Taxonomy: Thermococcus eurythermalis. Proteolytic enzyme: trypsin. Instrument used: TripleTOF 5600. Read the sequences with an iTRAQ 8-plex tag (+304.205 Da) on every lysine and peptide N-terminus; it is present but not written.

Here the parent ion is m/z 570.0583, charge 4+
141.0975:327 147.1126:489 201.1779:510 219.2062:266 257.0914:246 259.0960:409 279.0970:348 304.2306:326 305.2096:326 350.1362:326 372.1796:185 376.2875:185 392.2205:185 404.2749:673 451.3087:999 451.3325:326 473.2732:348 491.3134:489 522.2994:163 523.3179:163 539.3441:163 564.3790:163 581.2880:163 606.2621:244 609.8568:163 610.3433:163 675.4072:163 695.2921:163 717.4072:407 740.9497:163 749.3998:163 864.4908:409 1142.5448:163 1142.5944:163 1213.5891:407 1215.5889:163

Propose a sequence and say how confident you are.
VSPEFYDALEEELK
Estimated probability: 99%
Competing matches: none

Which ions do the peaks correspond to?
451.3087	y1
564.3790	y2
404.2749	b1
491.3134	b2
717.4072	b4
864.4908	b5
1142.5448	b7
1213.5891	b8
675.4072	y3-H2O
376.2875	a1
350.1362	int. YDA
305.2096	tag ion